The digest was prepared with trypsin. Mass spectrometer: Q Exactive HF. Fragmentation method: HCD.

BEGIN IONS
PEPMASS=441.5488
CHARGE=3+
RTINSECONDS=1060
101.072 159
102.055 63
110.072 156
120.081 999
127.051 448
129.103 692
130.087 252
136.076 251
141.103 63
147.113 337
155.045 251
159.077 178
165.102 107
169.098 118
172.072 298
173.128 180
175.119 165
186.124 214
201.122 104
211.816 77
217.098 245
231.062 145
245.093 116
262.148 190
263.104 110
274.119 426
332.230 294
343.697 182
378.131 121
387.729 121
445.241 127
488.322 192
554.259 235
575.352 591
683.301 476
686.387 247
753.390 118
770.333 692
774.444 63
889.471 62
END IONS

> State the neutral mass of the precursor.
In daltons, 1321.625, from (m/z − 1.00728) × 3.

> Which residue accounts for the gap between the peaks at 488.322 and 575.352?
Spacing 87.030 -> serine (S), residue mass 87.032.

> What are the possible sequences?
{"GNFDDAQSGVK(cam)K": "fairly confident, 90%"}

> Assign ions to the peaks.
* 120.081 = immonium F
* 129.103 = y1-H2O+
* 575.352 = y5+
* 147.113 = y1+
* 172.072 = b2+
* 332.230 = y2+
* 130.087 = y1-NH3+
* 155.045 = b2-NH3+
* 686.387 = y6-NH3+
* 488.322 = y4+
* 343.697 = y6-NH3++
* 101.072 = immonium Q
* 231.062 = int DD
* 445.241 = y8++
* 378.131 = int FDD
* 387.729 = y7++
* 263.104 = int FD
* 774.444 = y7+
* 889.471 = y8+

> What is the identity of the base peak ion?
The m/z 120.081 peak is immonium F, meaning the immonium ion of phenylalanine.

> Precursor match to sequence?
Taking 441.5494 as the calculated m/z, the error equals -1.3 ppm.

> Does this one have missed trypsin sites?
Zero.